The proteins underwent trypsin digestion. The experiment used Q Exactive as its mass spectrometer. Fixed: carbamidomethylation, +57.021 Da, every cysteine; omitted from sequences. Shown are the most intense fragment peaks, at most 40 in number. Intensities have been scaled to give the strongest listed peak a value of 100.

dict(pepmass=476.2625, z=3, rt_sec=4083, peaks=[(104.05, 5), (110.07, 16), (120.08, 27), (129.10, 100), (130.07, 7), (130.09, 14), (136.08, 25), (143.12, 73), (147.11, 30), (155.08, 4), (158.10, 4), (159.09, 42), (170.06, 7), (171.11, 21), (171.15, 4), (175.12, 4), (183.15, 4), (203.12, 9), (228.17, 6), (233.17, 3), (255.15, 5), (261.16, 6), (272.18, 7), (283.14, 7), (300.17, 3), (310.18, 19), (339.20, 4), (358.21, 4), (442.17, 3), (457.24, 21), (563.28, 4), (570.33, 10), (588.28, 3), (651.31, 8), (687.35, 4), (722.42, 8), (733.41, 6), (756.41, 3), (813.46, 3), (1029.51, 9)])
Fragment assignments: {"y1": 147.11, "y2": 310.18, "y3": 457.24, "y5": 756.41, "y8": 1029.51, "b2": 171.11, "b6": 570.33, "y1-18": 129.10, "y1-17": 130.09, "a2": 143.12, "int VK": 228.17, "int IF-28": 233.17, "int IF": 261.16, "int WI-28": 272.18, "int WI": 300.17, "immonium F": 120.08, "immonium Y": 136.08, "immonium W": 159.09}
Likeliest peptide: AVVKDGTWIFYK [firm, 99%]
Calculated monoisotopic mass: 1425.7656 Da
Mass error: +0.0 ppm
Share of listed intensity explained: 77%
Measured neutral mass: 1425.766 Da
Stretches of unproven order: A1-V2, V3-K4, D5-G6, W8-I9